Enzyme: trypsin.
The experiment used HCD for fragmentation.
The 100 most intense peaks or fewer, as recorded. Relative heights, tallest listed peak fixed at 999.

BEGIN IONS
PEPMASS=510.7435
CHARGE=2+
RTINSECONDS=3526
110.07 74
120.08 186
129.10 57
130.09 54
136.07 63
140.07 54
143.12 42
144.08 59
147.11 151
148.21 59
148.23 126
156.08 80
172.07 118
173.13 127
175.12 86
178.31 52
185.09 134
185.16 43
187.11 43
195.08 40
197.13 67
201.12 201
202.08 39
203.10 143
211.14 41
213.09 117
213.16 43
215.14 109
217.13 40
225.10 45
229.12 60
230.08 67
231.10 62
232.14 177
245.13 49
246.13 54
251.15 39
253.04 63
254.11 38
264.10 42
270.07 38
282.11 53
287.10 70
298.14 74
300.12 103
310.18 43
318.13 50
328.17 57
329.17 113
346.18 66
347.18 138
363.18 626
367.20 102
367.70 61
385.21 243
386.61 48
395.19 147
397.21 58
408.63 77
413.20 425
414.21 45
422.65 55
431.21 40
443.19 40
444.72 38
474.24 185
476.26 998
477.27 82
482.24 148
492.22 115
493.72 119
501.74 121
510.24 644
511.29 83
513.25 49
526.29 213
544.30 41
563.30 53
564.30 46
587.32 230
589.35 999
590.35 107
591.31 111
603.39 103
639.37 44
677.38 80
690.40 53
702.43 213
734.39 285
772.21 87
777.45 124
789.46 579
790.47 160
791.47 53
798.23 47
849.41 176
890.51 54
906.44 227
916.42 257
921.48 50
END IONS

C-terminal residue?
Lysine [K].

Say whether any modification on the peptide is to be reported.
The answer is yes: N-ethylmaleimide on C6.

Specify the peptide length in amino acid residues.
8 residues long.

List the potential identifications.
NGDFLC[Nethylmaleimide]VK
Match confidence: 99%

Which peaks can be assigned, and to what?
120.08 (immonium F); 129.10 (y_1-H2O); 130.09 (y_1-NH3); 144.08 (a_2); 147.11 (y_1); 172.07 (b_2); 270.07 (b_3-NH3); 287.10 (b_3); 444.72 (y_7-H2O²⁺); 474.24 (y_3); 501.74 (parent-H2O²⁺); 587.32 (y_4); 734.39 (y_5); 849.41 (y_6); 906.44 (y_7)